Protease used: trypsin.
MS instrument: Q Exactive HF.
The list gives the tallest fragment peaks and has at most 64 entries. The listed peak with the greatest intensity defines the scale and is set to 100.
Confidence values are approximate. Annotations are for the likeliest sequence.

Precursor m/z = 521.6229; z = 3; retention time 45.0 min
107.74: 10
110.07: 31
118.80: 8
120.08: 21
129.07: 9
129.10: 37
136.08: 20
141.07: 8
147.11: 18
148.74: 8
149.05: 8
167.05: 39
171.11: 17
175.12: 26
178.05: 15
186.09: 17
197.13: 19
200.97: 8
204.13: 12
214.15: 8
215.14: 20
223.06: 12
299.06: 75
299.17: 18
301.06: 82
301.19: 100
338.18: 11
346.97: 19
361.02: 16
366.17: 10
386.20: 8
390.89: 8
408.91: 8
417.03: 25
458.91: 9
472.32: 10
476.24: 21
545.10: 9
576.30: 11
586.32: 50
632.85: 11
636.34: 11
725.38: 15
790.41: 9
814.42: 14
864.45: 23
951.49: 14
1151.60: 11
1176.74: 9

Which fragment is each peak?
m/z 301.19: y3
m/z 586.32: y6
m/z 129.10: y1-H2O
m/z 110.07: imm. H
m/z 476.24: y9^2
m/z 147.11: y1
m/z 299.17: b3
m/z 171.11: b2
m/z 725.38: y14^2
m/z 814.42: y8
m/z 951.49: y9
m/z 204.13: y2
m/z 632.85: y12^2
m/z 338.18: int SLH
m/z 1151.60: y11
m/z 576.30: y11^2
m/z 366.17: int HID
m/z 386.20: int GQIS

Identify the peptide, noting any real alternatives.
LGQISLHIDPSTPGK
Est. probability: 99%

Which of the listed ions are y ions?
y1, y2, y3, y6, y8, y9, y11, y12 and y14.

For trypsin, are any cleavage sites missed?
No.